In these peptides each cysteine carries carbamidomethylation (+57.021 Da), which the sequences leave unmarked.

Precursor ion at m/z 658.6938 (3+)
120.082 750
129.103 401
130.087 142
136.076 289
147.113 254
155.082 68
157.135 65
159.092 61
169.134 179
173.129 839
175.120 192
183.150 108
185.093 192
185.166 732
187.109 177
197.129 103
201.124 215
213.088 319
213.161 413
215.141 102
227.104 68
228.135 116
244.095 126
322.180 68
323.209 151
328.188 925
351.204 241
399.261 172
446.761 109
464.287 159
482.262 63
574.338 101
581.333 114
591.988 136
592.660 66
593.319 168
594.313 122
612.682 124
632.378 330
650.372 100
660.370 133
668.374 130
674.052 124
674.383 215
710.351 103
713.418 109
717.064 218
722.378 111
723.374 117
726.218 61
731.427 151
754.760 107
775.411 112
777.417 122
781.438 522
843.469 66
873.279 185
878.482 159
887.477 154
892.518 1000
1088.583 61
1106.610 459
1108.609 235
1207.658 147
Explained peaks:
120.08 imm. F
129.10 y(1)-H2O
130.09 y(1)-NH3
147.11 y(1)
173.13 a(2)
201.12 b(2)
591.99 y(15)+++
632.38 y(5)
668.37 y(11)++
713.42 y(6)-H2O
731.43 y(6)
781.44 y(13)++
878.48 y(15)-H2O++
887.48 y(15)++
1108.61 y(9)
1207.66 y(10)
Call: SLPDPEKVTEFVSELRK
Estimated probability: 99%
Intensity explained: 34%; Bonds covered: 8 of 16; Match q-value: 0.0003

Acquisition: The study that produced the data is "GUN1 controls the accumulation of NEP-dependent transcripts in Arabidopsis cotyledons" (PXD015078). Source organism: Arabidopsis thaliana. Proteins were proteolysed with trypsin. Instrument = Q Exactive.